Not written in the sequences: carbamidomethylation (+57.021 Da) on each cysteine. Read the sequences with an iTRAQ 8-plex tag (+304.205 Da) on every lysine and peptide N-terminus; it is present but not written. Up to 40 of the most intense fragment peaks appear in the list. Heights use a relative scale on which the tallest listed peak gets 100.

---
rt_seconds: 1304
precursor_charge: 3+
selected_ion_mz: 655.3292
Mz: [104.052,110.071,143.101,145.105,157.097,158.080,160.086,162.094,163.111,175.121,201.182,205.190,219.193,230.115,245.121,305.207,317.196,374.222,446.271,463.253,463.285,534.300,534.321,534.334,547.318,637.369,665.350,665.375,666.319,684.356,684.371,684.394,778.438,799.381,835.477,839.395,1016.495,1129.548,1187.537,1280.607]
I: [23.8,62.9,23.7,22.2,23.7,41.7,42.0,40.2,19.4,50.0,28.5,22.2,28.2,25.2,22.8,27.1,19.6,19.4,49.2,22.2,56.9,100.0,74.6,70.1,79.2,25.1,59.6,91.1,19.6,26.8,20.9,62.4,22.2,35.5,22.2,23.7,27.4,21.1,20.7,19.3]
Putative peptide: SAAMLGNSEDHTALSR (0.99)
Elemental formula: C73[13C]7H134N25[15N]O29S; Mass error: -4.0 ppm; Backbone bonds with an ion: 9 of 15; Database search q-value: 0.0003; From protein: Sorting nexin-2 (SNX2, A0ABI7YB64); Residues: 391-406; Taxon: Felis catus; Order not fixed by the main ion series: S1-A2, N7-D10, A13-S15
Annotation:
- y(1), 175.12
- y(4), 446.27
- y(5), 547.32
- y(6), 684.37
- b(2), 463.29
- b(3), 534.32
- b(4), 665.35
- b(5), 778.44
- b(6), 835.48
- b(10), 1280.61
- y(2)-NH3, 245.12
- imm M, 104.05
- imm H, 110.07

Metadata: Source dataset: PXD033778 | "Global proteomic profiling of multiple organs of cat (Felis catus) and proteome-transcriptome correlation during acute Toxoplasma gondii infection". This one is from Felis catus. The sample: time: 7 days post-infection. The digest was prepared with trypsin. Which instrument? TripleTOF 5600.